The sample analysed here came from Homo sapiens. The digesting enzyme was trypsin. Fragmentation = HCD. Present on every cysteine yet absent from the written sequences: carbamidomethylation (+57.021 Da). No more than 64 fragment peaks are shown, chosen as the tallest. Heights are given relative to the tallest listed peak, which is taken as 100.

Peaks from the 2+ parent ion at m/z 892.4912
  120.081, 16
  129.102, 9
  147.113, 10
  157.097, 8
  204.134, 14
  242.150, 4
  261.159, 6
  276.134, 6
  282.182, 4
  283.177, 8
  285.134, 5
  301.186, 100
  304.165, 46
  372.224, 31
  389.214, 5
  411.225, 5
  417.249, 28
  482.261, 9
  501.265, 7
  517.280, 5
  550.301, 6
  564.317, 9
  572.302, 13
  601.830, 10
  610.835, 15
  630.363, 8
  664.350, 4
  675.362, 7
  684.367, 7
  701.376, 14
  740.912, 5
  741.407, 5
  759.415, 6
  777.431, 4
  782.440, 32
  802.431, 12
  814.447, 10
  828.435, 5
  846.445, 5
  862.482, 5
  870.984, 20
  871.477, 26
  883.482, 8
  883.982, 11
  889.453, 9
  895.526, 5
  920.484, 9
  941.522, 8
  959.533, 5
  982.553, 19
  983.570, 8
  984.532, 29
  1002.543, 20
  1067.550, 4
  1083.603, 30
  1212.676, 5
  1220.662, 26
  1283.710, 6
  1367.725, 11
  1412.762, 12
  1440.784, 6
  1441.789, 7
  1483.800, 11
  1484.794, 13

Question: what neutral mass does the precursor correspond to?
Applying (m/z − 1.00728) × 2 yields 1782.968 Da.

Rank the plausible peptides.
1. [Carbamyl]-LFLFHTSLPIAEAPGK, 99%

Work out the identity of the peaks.
y3 = 301.186, b2 = 304.165, y8 = 782.440, y4 = 372.224, y11 = 1083.603, b8-H2O = 984.532, b3 = 417.249, y12 = 1220.662, b8 = 1002.543, y10 = 982.553, imm(F) = 120.081, y12^2 = 610.835, b5 = 701.376, y2 = 204.134, b13 isotope = 1484.794, y6 = 572.302, b6 = 802.431, b12 = 1412.762, b13 = 1483.800, y13 = 1367.725, p-NH3^2 = 883.982, y15^2 = 814.447, y1 = 147.113, y12-H2O^2 = 601.830, a1 = 129.102, int PIAEA = 482.261, b7 = 889.453, b4 = 564.317, b1 = 157.097, p-H2O^2 = 883.482, y3-H2O = 283.177, y13-H2O^2 = 675.362, y5 = 501.265, y13^2 = 684.367, int FL = 261.159, b11 = 1283.710, b9^2 = 550.301, b10 = 1212.676, int FH = 285.134, y9 = 895.526, y14^2 isotope = 741.407, int PIAE = 411.225, y14^2 = 740.912, int PIA = 282.182

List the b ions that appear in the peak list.
b1, b2, b3, b4, b5, b6, b7, b8, b9, b10, b11, b12 and b13.

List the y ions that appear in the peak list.
y1, y2, y3, y4, y5, y6, y8, y9, y10, y11, y12, y13, y14 and y15.

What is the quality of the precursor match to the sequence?
theoretical_mz=892.4907; error=+0.6 ppm.